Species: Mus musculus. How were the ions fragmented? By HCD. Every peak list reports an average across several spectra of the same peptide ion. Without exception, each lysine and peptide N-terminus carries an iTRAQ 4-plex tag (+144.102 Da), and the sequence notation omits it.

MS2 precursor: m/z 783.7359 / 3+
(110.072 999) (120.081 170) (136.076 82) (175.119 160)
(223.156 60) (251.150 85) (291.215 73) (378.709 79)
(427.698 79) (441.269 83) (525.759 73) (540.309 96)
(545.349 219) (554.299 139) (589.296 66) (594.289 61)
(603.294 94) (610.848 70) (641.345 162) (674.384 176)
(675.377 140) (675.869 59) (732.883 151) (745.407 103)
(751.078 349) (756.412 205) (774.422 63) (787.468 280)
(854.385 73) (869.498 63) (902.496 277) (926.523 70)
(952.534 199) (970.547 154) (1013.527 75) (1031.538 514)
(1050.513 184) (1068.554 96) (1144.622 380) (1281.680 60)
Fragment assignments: [(110.072, "H immonium"), (175.119, "y1"), (223.156, "int. HL-CO"), (251.150, "int. HL"), (378.709, "b6-H3PO4++"), (427.698, "b6++"), (441.269, "b3-H3PO4"), (525.759, "b8-H2O++"), (594.289, "b9-H2O++"), (603.294, "b9++"), (610.848, "b10-H3PO4++"), (641.345, "y11++"), (674.384, "y6"), (675.377, "y6 isotope"), (732.883, "b12-H3PO4++"), (751.078, "precursor-H3PO4+++"), (756.412, "b6-H3PO4"), (787.468, "y7"), (854.385, "b6"), (869.498, "b7-H3PO4"), (902.496, "y8"), (970.547, "b8-H3PO4"), (1013.527, "y9-H2O"), (1031.538, "y9"), (1050.513, "b8-H2O"), (1144.622, "y10"), (1281.680, "y11")]
Rank 1: RAS[Phospho]LSDLTHLEDIEGLTVR - 70% / RASLS[Phospho]DLTHLEDIEGLTVR - 30%
Species: Mus musculus